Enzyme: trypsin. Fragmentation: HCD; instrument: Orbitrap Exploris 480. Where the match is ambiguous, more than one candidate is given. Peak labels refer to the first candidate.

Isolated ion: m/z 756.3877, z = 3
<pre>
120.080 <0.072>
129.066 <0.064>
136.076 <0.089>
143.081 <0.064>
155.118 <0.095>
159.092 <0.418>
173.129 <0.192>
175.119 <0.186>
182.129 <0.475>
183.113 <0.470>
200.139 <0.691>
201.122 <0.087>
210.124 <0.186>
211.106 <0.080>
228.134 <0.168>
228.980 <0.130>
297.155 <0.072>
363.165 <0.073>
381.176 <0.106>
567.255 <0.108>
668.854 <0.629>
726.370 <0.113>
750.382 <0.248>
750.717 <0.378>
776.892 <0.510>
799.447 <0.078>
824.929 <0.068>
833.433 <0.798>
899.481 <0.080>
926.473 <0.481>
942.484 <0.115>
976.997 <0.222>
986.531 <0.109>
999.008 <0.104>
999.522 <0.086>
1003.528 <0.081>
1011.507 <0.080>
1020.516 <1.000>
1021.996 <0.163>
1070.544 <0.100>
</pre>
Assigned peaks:
y(1) +R	175.119
y(10) 2+	668.854
y(11) 2+ +D	726.370
y(12) 2+ +T	776.892
y(13) 2+ +L	833.433
y(14) 2+ +W	926.473
y(15) 2+ +T	976.997
y(16) 2+ +S	1020.516
b(2) +QV	228.134
y(8)-NH3	986.531
y(16)-H2O 2+	1011.507
b(2)-H2O	210.124
b(2)-NH3	211.106
b(3)-H2O	297.155
a(2)	200.139
precursor-H2O 3+	750.382
precursor-NH3 3+	750.717
internal SL-CO	173.129
internal SL-H2O	183.113
internal SL	201.122
immonium F	120.080
immonium W	159.092
Rank 1: QVSTWLTDFWSLLEETRR (confidence 0.90)
Monoisotopic mass: 2266.1382 Da